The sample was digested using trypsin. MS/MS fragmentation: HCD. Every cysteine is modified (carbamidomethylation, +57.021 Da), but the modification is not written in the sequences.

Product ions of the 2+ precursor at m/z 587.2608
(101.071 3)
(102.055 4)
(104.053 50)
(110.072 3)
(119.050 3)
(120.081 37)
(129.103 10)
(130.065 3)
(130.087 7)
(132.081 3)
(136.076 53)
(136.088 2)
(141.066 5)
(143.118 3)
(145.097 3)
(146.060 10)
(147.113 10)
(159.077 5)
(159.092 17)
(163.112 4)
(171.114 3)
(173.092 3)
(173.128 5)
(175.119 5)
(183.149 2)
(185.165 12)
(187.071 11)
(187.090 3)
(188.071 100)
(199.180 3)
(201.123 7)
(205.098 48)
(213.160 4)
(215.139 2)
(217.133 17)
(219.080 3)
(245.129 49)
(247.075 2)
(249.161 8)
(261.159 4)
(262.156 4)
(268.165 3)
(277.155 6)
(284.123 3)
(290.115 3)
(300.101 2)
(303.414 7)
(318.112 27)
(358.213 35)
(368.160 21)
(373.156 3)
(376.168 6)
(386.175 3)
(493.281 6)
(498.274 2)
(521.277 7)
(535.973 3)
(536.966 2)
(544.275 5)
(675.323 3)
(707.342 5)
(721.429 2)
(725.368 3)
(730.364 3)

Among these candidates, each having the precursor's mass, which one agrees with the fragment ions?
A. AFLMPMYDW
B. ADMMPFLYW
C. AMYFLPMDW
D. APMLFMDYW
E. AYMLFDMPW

Best fit: B
Matched ions (b and y): 1 for A, 5 for B, 1 for C, 2 for D and 1 for E.

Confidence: high
Peak assignments:
imm. M 104.05
imm. F 120.08
imm. Y 136.08
a2+ 159.08
imm. W 159.09
b2+ 187.07
y1+ 205.10
int. PF-CO 217.13
int. DM-CO 219.08
int. PF 245.13
int. DM 247.08
int. LY-CO 249.16
int. FL 261.16
int. LY 277.16
a3+ 290.12
b3-H2O+ 300.10
b3+ 318.11
int. PFL 358.21
y2+ 368.16
int. MPF 376.17
int. PFLY 521.28
y5+ 725.37